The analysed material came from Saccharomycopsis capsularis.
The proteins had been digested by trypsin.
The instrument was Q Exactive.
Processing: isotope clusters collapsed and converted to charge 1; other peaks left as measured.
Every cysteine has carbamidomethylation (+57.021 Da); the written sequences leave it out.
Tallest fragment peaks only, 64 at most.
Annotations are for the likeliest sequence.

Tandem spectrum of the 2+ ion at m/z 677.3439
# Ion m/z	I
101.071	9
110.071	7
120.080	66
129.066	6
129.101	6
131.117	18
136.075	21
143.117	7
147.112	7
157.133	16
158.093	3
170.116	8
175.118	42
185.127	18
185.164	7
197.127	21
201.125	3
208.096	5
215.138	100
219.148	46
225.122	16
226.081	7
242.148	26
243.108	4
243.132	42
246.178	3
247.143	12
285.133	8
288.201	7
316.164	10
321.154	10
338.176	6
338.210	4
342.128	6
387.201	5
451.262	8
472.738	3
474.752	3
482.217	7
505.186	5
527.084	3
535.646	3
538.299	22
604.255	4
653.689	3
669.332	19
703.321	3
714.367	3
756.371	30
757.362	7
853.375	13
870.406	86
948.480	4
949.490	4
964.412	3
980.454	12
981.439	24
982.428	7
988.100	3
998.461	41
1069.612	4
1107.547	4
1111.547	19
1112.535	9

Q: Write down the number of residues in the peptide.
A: Peptide length = 11 residues.

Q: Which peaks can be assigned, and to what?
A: y1 +R (175.12); y2 +Y (338.18); y3 +L (451.26); y4 +S (538.30); y5 +M (669.33); y6 +S (756.37); y7 +N (870.41); y8 +Q (998.46); y9 +L (1111.55); b2 +EI (243.13); y1-NH3 (158.09); y2-NH3 (321.15); y7-NH3 (853.38); y8-H2O (980.45); y8-NH3 (981.44); b2-H2O (225.12); b3-H2O (338.21); a2 (215.14); internal-LQ (242.15); internal-QN (243.11); Imm-Q (101.07); Imm-Y (136.08)

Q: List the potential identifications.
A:
1. EILQNSMSLYR (99%)

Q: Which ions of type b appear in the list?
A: b2.

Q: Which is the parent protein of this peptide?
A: Succinate dehydrogenase [ubiquinone] iron-sulfur subunit, mitochondrial (DASC09_049150, A0AAV5QSM2, Saccharomycopsis crataegensis), residues 220 to 230.

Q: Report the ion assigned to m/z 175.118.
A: For m/z 175.118, the assignment is y1: the last residue (R), charge 1+.

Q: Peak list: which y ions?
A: y1, y2, y3, y4, y5, y6, y7, y8 and y9.